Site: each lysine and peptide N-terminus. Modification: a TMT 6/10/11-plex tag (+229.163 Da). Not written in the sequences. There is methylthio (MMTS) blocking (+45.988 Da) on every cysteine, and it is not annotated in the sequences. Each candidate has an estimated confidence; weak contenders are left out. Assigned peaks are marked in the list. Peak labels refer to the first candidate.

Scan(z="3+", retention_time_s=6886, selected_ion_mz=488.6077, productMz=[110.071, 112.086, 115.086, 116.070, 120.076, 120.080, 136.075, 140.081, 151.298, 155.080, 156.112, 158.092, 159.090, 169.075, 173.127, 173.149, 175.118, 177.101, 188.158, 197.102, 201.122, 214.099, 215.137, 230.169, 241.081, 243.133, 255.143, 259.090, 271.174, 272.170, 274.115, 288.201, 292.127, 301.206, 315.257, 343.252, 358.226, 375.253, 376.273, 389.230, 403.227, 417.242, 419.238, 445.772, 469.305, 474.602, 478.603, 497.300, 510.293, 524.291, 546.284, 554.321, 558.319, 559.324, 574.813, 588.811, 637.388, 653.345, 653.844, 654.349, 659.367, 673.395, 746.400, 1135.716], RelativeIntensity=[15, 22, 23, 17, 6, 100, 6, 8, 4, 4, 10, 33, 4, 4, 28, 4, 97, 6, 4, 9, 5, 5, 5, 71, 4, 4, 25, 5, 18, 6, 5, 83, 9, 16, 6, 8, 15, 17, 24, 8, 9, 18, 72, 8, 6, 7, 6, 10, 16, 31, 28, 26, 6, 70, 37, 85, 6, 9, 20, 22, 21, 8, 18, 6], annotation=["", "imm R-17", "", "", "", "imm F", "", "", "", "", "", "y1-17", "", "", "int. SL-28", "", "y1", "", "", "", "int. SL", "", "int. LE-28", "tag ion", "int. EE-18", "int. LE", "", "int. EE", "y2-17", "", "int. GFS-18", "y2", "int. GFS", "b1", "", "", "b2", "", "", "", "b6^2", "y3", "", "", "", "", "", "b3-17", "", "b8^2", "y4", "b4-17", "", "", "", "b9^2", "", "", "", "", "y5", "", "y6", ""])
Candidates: {"AGRGFSLEELR": "high"}
Mods: only the fixed ones | Elemental formula: C61[13C]4H107N18[15N]O19 | Calculated monoisotopic mass: 1462.8095 Da | Precursor error: -5.6 ppm | Share of listed intensity explained: 60% | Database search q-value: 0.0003

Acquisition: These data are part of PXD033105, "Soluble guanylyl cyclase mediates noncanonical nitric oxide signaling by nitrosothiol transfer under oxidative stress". Species listed for the study: Mus musculus and Rattus norvegicus. Digestion was done with trypsin. The instrument used was Q Exactive HF.